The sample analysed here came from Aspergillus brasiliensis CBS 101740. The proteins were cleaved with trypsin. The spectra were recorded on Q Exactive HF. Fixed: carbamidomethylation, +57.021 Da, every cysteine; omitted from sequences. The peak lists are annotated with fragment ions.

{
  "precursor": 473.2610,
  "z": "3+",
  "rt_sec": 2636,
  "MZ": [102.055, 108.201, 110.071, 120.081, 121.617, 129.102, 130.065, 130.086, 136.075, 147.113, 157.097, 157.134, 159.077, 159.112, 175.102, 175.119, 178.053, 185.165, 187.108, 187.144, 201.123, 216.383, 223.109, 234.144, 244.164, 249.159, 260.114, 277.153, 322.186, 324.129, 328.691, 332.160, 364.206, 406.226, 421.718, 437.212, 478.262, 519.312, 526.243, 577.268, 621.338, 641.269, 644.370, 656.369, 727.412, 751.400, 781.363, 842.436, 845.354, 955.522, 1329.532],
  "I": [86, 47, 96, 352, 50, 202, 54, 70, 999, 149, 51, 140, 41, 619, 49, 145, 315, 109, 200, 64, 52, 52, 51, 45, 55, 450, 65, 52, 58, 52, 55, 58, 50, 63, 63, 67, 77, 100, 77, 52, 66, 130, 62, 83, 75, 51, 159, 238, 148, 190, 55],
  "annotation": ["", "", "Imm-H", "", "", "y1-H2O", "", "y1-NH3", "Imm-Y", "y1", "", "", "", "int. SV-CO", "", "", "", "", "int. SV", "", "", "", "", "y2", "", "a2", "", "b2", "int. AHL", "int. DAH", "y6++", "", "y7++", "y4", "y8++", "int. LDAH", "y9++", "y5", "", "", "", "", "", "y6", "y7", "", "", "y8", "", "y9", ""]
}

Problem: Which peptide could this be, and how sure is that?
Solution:
  LYSVLDAHLATSK (prob. 99%)

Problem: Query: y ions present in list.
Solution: y1, y2, y4, y5, y6, y7, y8 and y9.

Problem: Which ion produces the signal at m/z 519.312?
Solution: What appears at m/z 519.312 is y5, namely the last 5 residues (LATSK), charge 1+.